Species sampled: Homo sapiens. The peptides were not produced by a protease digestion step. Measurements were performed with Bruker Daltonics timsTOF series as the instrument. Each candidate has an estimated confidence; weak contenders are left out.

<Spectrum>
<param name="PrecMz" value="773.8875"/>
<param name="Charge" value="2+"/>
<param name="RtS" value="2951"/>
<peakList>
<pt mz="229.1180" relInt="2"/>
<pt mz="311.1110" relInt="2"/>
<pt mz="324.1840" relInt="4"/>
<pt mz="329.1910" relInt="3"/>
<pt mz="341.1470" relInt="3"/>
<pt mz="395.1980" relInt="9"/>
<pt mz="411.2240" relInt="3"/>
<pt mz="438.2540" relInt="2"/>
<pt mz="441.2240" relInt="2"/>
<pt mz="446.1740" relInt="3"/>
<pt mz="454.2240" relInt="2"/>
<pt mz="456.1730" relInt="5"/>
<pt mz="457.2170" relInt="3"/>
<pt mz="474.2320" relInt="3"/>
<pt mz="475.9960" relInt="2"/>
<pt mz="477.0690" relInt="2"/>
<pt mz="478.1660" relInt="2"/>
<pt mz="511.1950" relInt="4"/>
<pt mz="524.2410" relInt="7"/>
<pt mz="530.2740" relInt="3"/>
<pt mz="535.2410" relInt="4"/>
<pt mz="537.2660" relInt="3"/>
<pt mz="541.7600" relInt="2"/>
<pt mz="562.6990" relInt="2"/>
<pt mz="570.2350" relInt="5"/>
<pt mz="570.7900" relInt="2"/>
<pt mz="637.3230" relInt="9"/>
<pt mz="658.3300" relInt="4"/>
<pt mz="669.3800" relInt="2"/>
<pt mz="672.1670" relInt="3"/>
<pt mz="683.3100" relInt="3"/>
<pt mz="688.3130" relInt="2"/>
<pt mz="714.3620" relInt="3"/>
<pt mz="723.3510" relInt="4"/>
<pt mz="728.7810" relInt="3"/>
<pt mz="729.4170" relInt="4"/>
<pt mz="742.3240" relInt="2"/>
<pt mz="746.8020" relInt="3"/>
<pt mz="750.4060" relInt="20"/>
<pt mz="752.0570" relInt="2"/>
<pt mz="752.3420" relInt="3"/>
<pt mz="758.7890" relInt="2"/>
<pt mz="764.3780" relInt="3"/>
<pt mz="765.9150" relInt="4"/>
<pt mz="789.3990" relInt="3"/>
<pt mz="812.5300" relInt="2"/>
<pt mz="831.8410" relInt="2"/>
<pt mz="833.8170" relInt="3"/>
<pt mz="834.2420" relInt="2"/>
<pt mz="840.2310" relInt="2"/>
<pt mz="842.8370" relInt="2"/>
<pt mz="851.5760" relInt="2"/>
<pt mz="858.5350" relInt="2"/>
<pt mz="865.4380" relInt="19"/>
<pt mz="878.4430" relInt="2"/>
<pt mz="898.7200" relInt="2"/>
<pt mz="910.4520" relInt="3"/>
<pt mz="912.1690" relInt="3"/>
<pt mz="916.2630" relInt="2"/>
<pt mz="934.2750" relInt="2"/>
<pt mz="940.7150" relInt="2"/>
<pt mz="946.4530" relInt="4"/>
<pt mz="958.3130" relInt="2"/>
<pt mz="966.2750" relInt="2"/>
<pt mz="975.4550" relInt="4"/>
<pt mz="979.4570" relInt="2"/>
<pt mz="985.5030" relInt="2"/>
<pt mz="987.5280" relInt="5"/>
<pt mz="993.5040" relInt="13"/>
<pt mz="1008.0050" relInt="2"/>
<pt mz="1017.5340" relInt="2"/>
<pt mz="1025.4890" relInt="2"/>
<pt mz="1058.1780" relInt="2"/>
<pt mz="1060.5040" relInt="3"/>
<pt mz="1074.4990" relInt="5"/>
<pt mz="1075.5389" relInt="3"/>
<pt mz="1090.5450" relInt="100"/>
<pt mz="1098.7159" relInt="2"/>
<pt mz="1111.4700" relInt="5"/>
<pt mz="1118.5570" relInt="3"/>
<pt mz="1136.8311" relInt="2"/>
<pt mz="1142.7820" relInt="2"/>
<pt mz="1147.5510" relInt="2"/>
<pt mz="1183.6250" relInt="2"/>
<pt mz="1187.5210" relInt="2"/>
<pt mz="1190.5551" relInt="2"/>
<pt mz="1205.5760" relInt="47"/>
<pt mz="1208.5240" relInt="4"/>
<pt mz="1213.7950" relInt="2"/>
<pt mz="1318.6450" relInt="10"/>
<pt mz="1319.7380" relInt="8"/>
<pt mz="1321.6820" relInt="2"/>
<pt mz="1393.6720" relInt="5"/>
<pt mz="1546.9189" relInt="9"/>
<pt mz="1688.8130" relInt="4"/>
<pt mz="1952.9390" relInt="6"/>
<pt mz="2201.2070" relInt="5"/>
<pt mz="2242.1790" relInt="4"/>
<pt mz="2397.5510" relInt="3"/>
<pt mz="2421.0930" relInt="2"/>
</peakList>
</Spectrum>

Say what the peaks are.
y3 +GRY 395.20 | y4 +E 524.24 | y5 +L 637.32 | y6 +L 750.41 | y7 +D 865.44 | y8 +Q 993.50 | y9 +P 1090.55 | y10 +D 1205.58 | y11 +I 1318.65 | b2 +EV 229.12 | b4 +ID 457.22 | b8 910.45 | y8-18 975.46 | y9-17^2 537.27 | y10-18 1187.52 | b3-18 324.18 | internal DPQ 341.15 | internal IDPQ 454.22 | internal DPQD 456.17

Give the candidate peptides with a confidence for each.
EVIDPQDLLEGRY - 0.99

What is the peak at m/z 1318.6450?
The ion at m/z 1318.6450 is y11, corresponding to the last 11 residues (IDPQDLLEGRY), charge 1+.

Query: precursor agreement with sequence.
Taking 773.8910 as the calculated m/z, the error equals -4.5 ppm.

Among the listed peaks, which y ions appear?
y3, y4, y5, y6, y7, y8, y9, y10 and y11.